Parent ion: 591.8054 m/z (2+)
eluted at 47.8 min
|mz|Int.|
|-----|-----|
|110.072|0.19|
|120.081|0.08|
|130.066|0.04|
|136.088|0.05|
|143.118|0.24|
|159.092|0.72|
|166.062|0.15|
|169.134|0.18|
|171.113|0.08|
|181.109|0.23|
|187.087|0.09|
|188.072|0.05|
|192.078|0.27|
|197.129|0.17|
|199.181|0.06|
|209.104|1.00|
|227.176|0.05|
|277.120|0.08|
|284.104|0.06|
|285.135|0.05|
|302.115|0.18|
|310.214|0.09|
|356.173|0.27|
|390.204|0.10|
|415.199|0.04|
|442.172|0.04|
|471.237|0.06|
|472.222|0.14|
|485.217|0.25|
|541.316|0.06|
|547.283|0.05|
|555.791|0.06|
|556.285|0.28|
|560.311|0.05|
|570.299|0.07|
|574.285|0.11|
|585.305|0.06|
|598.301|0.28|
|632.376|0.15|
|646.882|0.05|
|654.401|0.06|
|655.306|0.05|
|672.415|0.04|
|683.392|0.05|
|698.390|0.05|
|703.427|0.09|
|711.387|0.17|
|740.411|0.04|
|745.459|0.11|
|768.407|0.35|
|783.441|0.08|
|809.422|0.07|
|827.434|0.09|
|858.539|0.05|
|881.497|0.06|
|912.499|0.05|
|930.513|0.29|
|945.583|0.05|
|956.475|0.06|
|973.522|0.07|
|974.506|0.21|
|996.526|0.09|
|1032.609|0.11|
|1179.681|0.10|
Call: AHFELLGIN(-17.03)W
ID confidence: 0.75
Assigned peaks: 302.115 (y2), 415.199 (y3), 472.222 (y4), 585.305 (y5), 698.390 (y6), 827.434 (y7), 974.506 (y8), 556.285 (y9^2), 209.104 (b2), 356.173 (b3), 485.217 (b4), 598.301 (b5), 711.387 (b6), 768.407 (b7), 881.497 (b8), 187.087 (y1-H2O), 284.104 (y2-H2O), 809.422 (y7-H2O), 547.283 (y9-H2O^2), 181.109 (a2), 683.392 (a6), 740.411 (a7), 143.118 (internal LG-CO), 171.113 (internal LG), 199.181 (internal LL-CO), 227.176 (internal LL), 277.120 (internal FE), 285.135 (internal HF), 390.204 (internal FEL), 110.072 (immonium H), 120.081 (immonium F), 159.092 (immonium W)

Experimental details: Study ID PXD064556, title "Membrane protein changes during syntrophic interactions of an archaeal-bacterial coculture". The study covers Nitratidesulfovibrio vulgaris str. Hildenborough and Methanococcus maripaludis S2. Conditions of this sample: material: whole cells; medium: CCMA medium, anaerobic, 37 °C; time: stationary phase. Enzymatic digestion was performed using trypsin. Measured on Orbitrap Exploris 480 (HCD).